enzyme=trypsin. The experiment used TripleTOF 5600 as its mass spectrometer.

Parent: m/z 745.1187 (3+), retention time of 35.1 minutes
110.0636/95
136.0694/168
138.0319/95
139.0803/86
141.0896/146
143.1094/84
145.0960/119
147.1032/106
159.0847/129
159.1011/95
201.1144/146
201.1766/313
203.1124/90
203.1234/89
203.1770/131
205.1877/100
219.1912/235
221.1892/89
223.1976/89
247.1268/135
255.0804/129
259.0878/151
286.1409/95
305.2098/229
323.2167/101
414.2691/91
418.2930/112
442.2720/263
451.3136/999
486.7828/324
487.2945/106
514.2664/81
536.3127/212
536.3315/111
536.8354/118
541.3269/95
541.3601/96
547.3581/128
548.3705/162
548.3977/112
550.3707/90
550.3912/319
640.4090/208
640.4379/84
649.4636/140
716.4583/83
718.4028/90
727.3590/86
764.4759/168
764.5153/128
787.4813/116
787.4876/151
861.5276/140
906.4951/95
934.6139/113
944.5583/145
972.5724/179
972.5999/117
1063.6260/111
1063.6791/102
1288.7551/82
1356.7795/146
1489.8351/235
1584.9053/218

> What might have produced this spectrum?
[iTRAQ8plex]-HVVFGQVVEGLDVVK[iTRAQ8plex]
Match probability: 99%

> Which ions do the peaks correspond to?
{"286.1409": "internal-VEG", "414.2691": "a1", "442.2720": "b1", "451.3136": "y1", "486.7828": "b6++", "536.3127": "b7++", "550.3912": "y2", "640.4090": "b3", "649.4636": "y3", "764.4759": "y4", "787.4813": "b4", "944.5583": "a6", "972.5724": "b6", "1063.6260": "y7", "1356.7795": "b10"}

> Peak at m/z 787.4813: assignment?
You are looking at b4 at m/z 787.4813, which corresponds to the first 4 residues (HVVF), charge 1+.

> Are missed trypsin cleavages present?
None present.

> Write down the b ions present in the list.
b1, b3, b4, b6, b7 and b10.